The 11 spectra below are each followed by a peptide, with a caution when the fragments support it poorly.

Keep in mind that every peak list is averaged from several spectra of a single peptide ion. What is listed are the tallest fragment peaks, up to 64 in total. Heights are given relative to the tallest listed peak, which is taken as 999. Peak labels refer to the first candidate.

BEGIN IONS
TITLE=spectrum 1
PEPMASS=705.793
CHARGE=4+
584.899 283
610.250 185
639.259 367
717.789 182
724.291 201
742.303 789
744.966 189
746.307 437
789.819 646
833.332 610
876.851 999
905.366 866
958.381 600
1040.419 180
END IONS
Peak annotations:
- 610.250: y10++
- 717.789: y12++
- 746.307: y13++
- 789.819: y14++
- 833.332: y15++
- 876.851: y16++
- 584.899: y16+++
- 958.381: y17++
- 639.259: y17+++
- 744.966: y20+++
- 742.303: b7
- 905.366: b8
- 724.291: b7-H2O
Sequence: SHTFDPGYYSSSGSQHDDGYDADRR, fairly high
Bond coverage: 9 of 24

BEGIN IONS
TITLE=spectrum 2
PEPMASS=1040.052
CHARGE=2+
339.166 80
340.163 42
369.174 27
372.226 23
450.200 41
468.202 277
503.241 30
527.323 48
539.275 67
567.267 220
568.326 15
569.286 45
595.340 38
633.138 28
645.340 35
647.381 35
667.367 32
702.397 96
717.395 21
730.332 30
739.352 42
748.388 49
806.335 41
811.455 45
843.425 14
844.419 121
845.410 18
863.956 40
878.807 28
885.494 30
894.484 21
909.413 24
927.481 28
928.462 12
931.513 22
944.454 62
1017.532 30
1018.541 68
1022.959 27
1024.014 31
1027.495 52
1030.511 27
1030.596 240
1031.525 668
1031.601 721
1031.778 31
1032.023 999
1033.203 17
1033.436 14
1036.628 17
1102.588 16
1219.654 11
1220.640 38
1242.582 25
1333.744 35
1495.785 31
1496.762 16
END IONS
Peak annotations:
- 702.397: y6
- 1017.532: y9
- 1219.654: y11
- 1495.785: y13
- 748.388: y13++
- 339.166: b3-NH3
- 468.202: b4-NH3
- 567.267: b5-NH3
- 730.332: b6-NH3
- 843.425: b7-NH3
- 944.454: b8-NH3
- 1031.525: precursor-NH3++
- 340.163: b3-NH3 isotope
- 1032.023: precursor-NH3++ isotope
Sequence: QVQEVYLTTSLDQEGIKK, low

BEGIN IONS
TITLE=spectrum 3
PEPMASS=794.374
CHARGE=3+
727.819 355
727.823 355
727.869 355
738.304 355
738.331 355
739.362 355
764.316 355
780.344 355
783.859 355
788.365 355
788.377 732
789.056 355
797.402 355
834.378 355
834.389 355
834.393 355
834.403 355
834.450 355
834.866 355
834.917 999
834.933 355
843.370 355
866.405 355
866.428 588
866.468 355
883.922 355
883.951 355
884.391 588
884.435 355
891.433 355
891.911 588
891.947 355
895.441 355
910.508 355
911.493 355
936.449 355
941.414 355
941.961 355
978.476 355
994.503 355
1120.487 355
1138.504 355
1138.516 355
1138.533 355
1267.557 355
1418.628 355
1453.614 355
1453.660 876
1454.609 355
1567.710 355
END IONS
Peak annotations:
- 738.331: y7
- 866.428: y8
- 994.503: y9
- 1138.533: y11
- 1267.557: y12
- 1453.660: y14
- 783.859: y15++
- 834.389: y16++
- 883.922: y17++
- 941.414: y18++
- 1120.487: y11-H2O
- 797.402: b8-H2O
- 978.476: b19-H2O++
- 788.365: precursor-H2O+++
- 884.435: y17++ isotope
Sequence: QTVNGDVTIADEGSQKSQDSSSK, fairly high
Bond coverage: 10 of 22

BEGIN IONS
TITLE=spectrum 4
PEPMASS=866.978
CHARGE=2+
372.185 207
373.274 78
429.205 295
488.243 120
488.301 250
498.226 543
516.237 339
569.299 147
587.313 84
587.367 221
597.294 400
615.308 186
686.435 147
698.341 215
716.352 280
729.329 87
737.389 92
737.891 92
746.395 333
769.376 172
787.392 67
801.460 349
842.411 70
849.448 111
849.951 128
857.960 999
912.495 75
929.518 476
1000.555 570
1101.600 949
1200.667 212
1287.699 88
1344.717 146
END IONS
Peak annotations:
- 373.274: y3
- 488.301: y4
- 587.367: y5
- 686.435: y6
- 801.460: y7
- 929.518: y8
- 1000.555: y9
- 1101.600: y10
- 1200.667: y11
- 1287.699: y12
- 1344.717: y13
- 746.395: y14++
- 912.495: y8-NH3
- 737.389: y14-H2O++
- 372.185: b3-NH3
- 429.205: b4-NH3
- 516.237: b5-NH3
- 615.308: b6-NH3
- 716.352: b7-NH3
- 787.392: b8-NH3
- 857.960: precursor-H2O++
- 737.891: y14-H2O++ isotope
Sequence: QIFGSVTAQDVVDIIK, high
Bond coverage: 12 of 15

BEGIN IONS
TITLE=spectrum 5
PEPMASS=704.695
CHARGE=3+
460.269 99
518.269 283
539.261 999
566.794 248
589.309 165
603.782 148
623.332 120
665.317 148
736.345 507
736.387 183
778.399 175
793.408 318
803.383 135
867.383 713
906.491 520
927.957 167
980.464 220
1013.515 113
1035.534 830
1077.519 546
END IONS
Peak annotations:
- 460.269: y4
- 589.309: y5
- 736.345: y6
- 867.383: y7
- 980.464: y8
- 1077.519: y9
- 539.261: y9++
- 603.782: y10++
- 927.957: y16++
- 736.387: b7
- 793.408: b8
- 906.491: b9
- 1035.534: b10
- 518.269: b10++
- 566.794: b11++
- 623.332: b12++
- 803.383: y7-CH4SO
- 1013.515: y9-CH4SO
Sequence: SGLIDHLGIEPLMM[+15.9949]EALEK, high
Bond coverage: 10 of 18

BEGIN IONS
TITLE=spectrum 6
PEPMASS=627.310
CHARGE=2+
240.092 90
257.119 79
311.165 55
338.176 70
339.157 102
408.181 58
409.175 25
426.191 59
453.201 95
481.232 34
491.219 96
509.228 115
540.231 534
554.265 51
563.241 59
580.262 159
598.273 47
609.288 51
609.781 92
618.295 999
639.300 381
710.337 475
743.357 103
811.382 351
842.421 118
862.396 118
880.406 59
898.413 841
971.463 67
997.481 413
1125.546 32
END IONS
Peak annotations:
- 453.201: y3
- 540.231: y4
- 639.300: y5
- 710.337: y6
- 811.382: y7
- 898.413: y8
- 997.481: y9
- 1125.546: y10
- 257.119: b2
- 880.406: y8-H2O
- 554.265: y10-H2O++
- 240.092: b2-NH3
- 338.176: b3-H2O
- 339.157: b3-NH3
- 426.191: b4-NH3
- 598.273: b6-NH3
- 618.295: precursor-H2O++
Sequence: QQVSTAVSYDR, high
Bond coverage: 8 of 10

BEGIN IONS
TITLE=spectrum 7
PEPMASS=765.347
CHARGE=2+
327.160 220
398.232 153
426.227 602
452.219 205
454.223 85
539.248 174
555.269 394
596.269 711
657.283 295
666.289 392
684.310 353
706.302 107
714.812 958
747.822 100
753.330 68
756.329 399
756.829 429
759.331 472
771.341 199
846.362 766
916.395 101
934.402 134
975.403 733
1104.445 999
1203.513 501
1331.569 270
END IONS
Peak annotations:
- 452.219: y4
- 539.248: y5
- 596.269: y6
- 759.331: y7
- 846.362: y8
- 975.403: y9
- 1104.445: y10
- 1203.513: y11
- 1331.569: y12
- 666.289: y12++
- 714.812: y13++
- 327.160: b3
- 426.227: b4
- 555.269: b5
- 684.310: b6
- 771.341: b7
- 934.402: b8
- 657.283: y12-H2O++
- 706.302: y13-NH3++
- 753.330: b7-H2O
- 916.395: b8-H2O
- 398.232: a4
- 756.329: precursor-H2O++
- 756.829: precursor-NH3++
- 454.223: int(PQVE)
Sequence: TPQVEESYGSGYGR, high
Bond coverage: 10 of 13

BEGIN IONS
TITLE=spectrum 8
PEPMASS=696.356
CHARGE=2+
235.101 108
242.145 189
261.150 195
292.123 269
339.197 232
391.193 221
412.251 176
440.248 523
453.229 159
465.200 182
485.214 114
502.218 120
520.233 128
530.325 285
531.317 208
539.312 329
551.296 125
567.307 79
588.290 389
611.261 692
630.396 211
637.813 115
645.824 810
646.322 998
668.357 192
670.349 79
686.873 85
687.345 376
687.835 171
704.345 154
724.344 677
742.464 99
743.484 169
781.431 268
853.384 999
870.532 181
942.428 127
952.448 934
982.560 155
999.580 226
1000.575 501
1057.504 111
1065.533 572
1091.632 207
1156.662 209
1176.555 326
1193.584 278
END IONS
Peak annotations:
- 611.261: y5
- 724.344: y6
- 853.384: y7
- 952.448: y8
- 1065.533: y9
- 1193.584: y10
- 645.824: y11++
- 440.248: b4
- 539.312: b5
- 668.357: b6
- 781.431: b7
- 1176.555: y10-NH3
- 588.290: y10-H2O++
- 412.251: a4
- 687.345: precursor-H2O++
- 687.835: precursor-NH3++
- 242.145: int(QL)
- 339.197: int(PQL)
- 567.307: int(PQLVE)
- 646.322: y11++ isotope
Sequence: TPQLVELFDDSK, high
Bond coverage: 7 of 11

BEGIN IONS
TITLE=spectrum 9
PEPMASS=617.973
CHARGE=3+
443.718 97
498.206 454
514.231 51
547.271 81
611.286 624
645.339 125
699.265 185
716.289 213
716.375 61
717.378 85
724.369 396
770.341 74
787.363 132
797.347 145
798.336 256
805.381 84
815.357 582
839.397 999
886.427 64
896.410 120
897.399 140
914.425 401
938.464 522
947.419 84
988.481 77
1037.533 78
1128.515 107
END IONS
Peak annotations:
- 498.206: y3
- 611.286: y4
- 724.369: y5
- 839.397: y6
- 938.464: y7
- 1037.533: y8
- 514.231: b4
- 716.289: b6
- 815.357: b7
- 914.425: b8
- 1128.515: b10
- 699.265: b6-NH3
- 797.347: b7-H2O
- 798.336: b7-NH3
- 896.410: b8-H2O
- 897.399: b8-NH3
- 787.363: a7
- 886.427: a8
Sequence: QTFHSDVVVDLIC[+57.0215]YR, high
Bond coverage: 8 of 14

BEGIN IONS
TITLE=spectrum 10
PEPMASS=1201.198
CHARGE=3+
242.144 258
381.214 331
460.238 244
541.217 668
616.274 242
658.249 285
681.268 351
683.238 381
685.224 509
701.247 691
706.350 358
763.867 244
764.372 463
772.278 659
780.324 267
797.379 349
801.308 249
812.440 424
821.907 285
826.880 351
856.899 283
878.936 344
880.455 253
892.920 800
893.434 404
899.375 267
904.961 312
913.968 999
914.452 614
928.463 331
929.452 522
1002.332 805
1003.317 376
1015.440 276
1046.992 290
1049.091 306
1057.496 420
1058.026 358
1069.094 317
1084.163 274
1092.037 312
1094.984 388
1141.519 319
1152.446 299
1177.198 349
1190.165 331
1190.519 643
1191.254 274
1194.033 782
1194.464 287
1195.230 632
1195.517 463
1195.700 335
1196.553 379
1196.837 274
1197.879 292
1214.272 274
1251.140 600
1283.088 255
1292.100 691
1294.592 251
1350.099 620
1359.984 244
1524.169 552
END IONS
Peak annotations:
- 812.440: y8
- 706.350: y13++
- 763.867: y14++
- 856.899: y15++
- 1057.496: y19++
- 1194.033: y22++
- 1292.100: y24++
- 1141.519: y21-H2O++
- 1283.088: y24-H2O++
- 541.217: b5-NH3
- 701.247: b6-NH3
- 772.278: b7-NH3
- 1002.332: b9-NH3
- 1195.517: precursor-NH3+++
- 242.144: int(VAA)
Sequence: QAQETC[+57.0215]ADDPVSGEC[+57.0215]VAAWDEVEELSAAASHLR, low

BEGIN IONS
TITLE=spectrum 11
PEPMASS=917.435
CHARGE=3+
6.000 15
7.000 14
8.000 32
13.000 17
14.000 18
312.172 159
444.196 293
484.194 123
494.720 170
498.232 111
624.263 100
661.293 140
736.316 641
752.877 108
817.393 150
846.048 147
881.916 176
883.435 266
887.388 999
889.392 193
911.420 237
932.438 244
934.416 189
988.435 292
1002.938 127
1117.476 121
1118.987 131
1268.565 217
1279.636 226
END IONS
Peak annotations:
- 312.172: y2
- 498.232: y4
- 661.293: y5
- 887.388: y7
- 444.196: y7++
- 988.435: y8
- 494.720: y8++
- 1117.476: y9
- 736.316: y13++
- 934.416: y17++
- 1002.938: y18++
- 1268.565: y23++
- 846.048: y23+++
- 883.435: b8
- 1279.636: b12
- 752.877: b15++
- 817.393: b16++
- 881.916: b17++
- 932.438: b18++
- 911.420: precursor-H2O+++
- 484.194: int(PGAEE)
Sequence: TLSTLTEHPEGLPGAEETPEYADHR, fairly high
Bond coverage: 11 of 24

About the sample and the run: Species: Zea mays. Which fragmentation method? CID.